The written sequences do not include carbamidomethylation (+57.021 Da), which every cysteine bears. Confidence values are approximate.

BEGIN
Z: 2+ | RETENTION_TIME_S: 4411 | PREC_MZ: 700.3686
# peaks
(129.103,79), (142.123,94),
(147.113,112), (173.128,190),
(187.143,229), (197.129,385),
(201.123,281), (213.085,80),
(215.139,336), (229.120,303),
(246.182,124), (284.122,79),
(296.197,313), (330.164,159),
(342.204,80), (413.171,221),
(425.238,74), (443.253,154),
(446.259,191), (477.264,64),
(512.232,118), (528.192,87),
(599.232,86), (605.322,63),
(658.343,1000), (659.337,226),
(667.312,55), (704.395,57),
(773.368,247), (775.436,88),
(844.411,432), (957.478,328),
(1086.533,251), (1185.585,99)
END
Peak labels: 129.103 y1-H2O | 147.113 y1 | 173.128 int TV-CO | 187.143 a2 | 197.129 b2-H2O | 201.123 int TV | 213.085 int DP | 215.139 b2 | 229.120 int VE | 246.182 y2 | 284.122 int ADP | 296.197 b3-H2O | 330.164 int TVE | 342.204 int VEL | 425.238 b4-H2O | 443.253 b4 | 446.259 y4 | 512.232 int PDAEV | 658.343 y6 | 773.368 y7 | 844.411 y8 | 957.478 y9 | 1086.533 y10 | 1185.585 y11
Ranking:
  LTVELADPDAEVK: 99%
Modified residues: none | Calculated monoisotopic mass: 1398.7242 Da | Mass error: -1.1 ppm | Matched intensity: 84% | Bond coverage: 9 of 12 | From protein: Myosin-binding protein C, cardiac-type (Mybpc3, P56741) | Organism: Rattus norvegicus | Observed mass: 1398.723 Da | Stretches of unproven order: L1-T2, P8-D9, A10-E11

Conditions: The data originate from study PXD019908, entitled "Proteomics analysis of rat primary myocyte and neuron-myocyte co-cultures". Material from Rattus norvegicus was analysed. The study asks how sympathetic neurons affect cardiomyocyte network dynamics and conduction, using neonatal rat cardiomyocyte monocultures and sympathetic stellate neuron–cardiomyocyte co-cultures. Label-free proteomics compared co-cultures with myocyte monocultures. Only the co-culture runs are in this set. Sample conditions: material: neonatal cardiomyocyte and sympathetic neuron co-culture cells; treatment: co-culture with sympathetic stellate neurons. Enzyme: trypsin. Recorded on Q Exactive.